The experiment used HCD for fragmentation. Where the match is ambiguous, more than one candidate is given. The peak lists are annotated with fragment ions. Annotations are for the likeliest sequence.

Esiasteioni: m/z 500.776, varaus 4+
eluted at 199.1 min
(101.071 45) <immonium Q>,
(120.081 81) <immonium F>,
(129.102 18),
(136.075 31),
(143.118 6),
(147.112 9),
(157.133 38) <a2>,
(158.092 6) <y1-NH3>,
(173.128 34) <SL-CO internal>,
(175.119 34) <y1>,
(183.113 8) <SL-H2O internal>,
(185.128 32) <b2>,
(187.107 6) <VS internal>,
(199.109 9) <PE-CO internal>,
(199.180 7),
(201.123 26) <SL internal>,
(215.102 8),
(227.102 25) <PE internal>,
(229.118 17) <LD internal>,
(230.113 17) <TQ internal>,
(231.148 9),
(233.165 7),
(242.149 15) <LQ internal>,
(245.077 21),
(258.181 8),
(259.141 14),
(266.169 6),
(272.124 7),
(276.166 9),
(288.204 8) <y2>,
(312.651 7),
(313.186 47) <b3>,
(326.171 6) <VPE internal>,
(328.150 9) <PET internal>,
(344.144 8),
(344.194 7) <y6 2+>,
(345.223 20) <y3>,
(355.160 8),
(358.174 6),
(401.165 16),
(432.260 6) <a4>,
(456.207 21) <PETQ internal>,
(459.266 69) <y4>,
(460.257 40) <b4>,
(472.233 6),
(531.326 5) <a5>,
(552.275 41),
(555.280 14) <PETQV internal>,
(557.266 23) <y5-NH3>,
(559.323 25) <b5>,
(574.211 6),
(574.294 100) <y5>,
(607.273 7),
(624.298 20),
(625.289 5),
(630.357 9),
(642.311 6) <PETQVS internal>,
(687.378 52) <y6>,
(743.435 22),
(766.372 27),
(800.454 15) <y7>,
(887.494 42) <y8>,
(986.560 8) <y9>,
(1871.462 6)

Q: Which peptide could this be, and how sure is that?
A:
* ALQFVPETQVSLLDNGLR [99%]

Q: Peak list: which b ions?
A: b2, b3, b4 and b5.

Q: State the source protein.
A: Cytochrome b-c1 complex subunit 1, mitochondrial (UQCRC1, P31930), residues 41 to 58.

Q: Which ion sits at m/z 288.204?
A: Ion: y2. m/z: 288.204. Corresponds to the last 2 residues (LR), charge 1+.

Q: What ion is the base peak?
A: Ion y5 is the peak at m/z 574.294: the last 5 residues (DNGLR), charge 1+.